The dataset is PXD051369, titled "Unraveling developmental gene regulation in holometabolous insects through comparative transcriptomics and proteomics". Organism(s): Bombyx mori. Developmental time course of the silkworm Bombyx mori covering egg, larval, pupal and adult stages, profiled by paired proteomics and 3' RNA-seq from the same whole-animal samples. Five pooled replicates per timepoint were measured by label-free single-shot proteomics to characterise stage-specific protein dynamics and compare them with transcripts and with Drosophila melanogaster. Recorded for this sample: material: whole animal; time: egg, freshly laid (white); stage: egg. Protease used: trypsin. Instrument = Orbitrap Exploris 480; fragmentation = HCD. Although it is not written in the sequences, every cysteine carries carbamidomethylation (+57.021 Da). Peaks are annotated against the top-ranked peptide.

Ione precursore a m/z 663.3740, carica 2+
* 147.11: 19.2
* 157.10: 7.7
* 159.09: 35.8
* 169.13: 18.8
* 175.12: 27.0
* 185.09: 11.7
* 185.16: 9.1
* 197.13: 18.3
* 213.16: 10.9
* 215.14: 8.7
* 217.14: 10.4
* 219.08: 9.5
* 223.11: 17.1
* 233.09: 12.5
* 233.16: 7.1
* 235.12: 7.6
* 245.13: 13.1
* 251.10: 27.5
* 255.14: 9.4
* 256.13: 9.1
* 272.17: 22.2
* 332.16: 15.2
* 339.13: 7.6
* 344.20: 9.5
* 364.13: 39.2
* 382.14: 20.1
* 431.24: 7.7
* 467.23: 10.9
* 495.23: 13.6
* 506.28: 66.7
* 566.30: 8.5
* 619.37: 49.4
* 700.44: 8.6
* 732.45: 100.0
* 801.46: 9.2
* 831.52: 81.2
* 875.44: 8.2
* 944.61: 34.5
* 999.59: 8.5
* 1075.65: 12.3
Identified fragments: y1 (175.12), int LV-CO (185.16), int LV (213.16), int ML-CO (217.14), int SM (219.08), a2 (223.11), b2-H2O (233.09), int PH (235.12), int ML (245.13), b2 (251.10), y2-NH3 (255.14), y2 (272.17), int SML (332.16), int MLV (344.20), b3-H2O (364.13), b3 (382.14), a4 (467.23), b4 (495.23), y4 (506.28), y5 (619.37), y6 (732.45), y7 (831.52), y8 (944.61), y9 (1075.65)
Assignment: YSMLVILPHPR
Match confidence: 99%
Formula: C62H100N16O14S | Calculated mass: 1324.7326 Da | Precursor error: +0.7 ppm | Explained intensity: 76% | Protein match: Serpin-5 (692688, Q6Q2D5) | Protein's organism: Bombyx mori | Stretches of unproven order: Y1-S2, P8-H9